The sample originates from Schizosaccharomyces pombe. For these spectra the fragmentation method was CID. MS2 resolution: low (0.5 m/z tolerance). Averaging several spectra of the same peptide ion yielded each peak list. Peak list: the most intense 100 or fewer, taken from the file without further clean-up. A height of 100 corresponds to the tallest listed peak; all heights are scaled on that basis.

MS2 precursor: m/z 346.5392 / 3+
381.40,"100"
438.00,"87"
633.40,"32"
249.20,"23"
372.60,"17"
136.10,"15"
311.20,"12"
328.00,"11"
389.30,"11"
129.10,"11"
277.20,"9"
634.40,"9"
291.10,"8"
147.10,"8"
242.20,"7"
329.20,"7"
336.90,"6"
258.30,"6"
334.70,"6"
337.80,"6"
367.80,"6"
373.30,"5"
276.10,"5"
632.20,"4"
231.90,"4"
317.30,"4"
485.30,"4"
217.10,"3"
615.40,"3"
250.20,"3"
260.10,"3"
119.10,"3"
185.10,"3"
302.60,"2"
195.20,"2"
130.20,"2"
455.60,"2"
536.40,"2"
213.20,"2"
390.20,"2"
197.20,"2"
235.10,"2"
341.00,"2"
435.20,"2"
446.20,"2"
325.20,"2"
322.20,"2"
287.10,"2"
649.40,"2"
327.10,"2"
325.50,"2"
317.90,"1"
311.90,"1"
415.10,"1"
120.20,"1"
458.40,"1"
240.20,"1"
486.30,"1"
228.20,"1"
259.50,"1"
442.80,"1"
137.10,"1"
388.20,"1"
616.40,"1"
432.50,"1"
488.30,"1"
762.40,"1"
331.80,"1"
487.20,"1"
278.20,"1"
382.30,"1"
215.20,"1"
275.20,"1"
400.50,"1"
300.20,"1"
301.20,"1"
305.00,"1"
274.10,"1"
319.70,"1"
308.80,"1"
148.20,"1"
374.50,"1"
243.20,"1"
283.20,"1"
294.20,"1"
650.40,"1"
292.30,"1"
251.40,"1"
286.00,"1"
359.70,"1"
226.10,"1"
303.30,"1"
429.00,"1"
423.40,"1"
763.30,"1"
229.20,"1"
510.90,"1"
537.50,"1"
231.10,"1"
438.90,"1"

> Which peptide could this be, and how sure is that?
YLKPFLEK (high)

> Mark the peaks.
129.10 y1-H2O, 136.10 immonium Y, 147.10 y1, 195.20 y3++, 249.20 a2, 276.10 y2, 277.20 b2, 317.30 y5++, 381.40 y6++, 389.30 y3, 390.20 y3 M+1, 438.00 y7++, 485.30 b4-NH3, 486.30 b4-NH3 M+1, 536.40 y4, 537.50 y4 M+1, 615.40 y5-H2O, 616.40 y5-H2O M+1, 633.40 y5, 634.40 y5 M+1

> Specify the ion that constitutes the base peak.
That peak, m/z 381.40, is y6++: the last 6 residues (KPFLEK), charge 2+.

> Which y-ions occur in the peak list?
y1, y2, y3, y4, y5, y6 and y7.

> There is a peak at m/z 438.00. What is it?
m/z 438.00 corresponds to y7++, i.e. the last 7 residues (LKPFLEK), charge 2+.

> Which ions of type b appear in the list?
b2.